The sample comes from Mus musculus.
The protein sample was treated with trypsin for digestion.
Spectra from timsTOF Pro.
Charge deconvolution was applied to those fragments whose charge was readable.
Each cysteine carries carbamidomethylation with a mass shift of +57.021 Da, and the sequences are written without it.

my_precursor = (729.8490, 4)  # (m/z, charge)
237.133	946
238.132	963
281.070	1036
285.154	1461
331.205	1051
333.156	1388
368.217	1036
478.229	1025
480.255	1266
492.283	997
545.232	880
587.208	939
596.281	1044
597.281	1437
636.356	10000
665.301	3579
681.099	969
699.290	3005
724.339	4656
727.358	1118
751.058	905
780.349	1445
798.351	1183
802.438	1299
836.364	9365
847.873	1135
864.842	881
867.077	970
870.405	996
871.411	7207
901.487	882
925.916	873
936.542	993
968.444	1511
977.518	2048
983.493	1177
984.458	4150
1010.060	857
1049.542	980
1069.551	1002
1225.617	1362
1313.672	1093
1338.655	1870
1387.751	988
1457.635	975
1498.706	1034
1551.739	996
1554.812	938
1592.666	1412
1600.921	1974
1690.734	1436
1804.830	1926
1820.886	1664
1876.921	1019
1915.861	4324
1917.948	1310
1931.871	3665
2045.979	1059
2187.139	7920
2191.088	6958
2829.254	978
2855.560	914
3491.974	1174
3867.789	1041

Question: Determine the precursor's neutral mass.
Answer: Subtract 1.00728 from the m/z and multiply the result by 4: 2915.367 Da.

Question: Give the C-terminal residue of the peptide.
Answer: R, that is, arginine.

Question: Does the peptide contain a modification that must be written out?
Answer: Yes, oxidation on M17.

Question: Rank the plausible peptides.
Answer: HVPFDQFIQLVAHAGCM(+15.99)IGNSSCGVR
Est. probability: 99%

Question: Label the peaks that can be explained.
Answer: 331.205 is y3; 665.301 is y6; 333.156 is y6^2+; 836.364 is y8; 1592.666 is y15; 1804.830 is y17; 2045.979 is y19; 237.133 is b2; 596.281 is b5; 724.339 is b6; 871.411 is b7; 1225.617 is b10; 802.438 is b14^2+; 1820.886 is b16; 984.458 is b17^2+; 1457.635 is y14-64; 1915.861 is y18-17; 285.154 is IGN internal

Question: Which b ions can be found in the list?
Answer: b2, b5, b6, b7, b10, b14, b16 and b17.

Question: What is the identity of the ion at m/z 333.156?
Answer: mz=333.156; ion=y6^2+; description=the last 6 residues (SSCGVR), charge 2+

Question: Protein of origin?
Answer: Bifunctional UDP-N-acetylglucosamine 2-epimerase/N-acetylmannosamine kinase (Gne, Q91WG8), residues 281 to 306.